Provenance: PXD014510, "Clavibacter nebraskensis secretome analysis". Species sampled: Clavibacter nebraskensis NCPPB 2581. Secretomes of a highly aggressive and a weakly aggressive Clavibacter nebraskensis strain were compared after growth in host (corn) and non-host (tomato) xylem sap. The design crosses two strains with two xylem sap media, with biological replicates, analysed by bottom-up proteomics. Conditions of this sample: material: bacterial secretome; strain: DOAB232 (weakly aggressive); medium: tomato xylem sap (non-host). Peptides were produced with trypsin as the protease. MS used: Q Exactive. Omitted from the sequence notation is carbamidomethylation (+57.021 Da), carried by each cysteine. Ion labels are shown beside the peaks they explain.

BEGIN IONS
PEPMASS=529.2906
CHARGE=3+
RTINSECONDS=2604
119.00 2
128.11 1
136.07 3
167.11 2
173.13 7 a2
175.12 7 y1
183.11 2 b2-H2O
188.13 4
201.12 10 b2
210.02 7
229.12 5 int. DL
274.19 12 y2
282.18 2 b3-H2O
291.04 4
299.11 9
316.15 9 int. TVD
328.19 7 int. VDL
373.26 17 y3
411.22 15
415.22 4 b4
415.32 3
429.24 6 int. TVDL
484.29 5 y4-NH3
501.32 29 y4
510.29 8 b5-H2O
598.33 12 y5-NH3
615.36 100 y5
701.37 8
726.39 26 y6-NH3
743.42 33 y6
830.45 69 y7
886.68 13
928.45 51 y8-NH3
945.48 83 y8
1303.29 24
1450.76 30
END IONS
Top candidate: VTVDLLDSQNQVVR
P(correct): 99%
PTMs: none
Molecular formula: C67H116N20O24
Theoretical neutral mass: 1584.8471 Da
Precursor mass error: +1.8 ppm
Cleavages seen: 10 of 13
Protein: Hypothetical secreted protein (CMN_01218, A0AAI8ZHN6)
Order taken from the database: V1-T2, V3-D4